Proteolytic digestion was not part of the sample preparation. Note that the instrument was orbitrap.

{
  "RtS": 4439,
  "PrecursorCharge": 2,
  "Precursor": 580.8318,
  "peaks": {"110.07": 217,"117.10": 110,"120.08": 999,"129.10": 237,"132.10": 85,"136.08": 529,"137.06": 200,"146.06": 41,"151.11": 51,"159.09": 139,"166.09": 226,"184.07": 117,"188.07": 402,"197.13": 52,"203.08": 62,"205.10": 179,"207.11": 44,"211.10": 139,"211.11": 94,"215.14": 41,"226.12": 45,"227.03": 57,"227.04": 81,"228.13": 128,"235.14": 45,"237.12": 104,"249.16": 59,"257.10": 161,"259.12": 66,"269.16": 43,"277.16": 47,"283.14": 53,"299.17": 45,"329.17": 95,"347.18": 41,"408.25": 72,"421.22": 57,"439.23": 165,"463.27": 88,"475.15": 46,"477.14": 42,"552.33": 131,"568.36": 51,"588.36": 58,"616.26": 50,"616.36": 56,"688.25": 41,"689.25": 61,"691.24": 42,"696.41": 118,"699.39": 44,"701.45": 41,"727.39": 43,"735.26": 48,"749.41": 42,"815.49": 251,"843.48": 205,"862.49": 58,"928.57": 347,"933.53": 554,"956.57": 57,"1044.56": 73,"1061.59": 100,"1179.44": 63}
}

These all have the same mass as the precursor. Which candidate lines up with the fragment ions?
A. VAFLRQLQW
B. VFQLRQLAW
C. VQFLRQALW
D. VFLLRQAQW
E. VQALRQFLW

Answer: E

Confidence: very high, 99%
Fragment assignments:
120.08,immonium F
159.09,immonium W
205.10,y1
211.11,b2-NH3
228.13,b2
299.17,b3
568.36,b5
696.41,b6
749.41,y5
815.49,a7
843.48,b7
862.49,y6
928.57,a8
933.53,y7
956.57,b8
1044.56,y8-NH3
1061.59,y8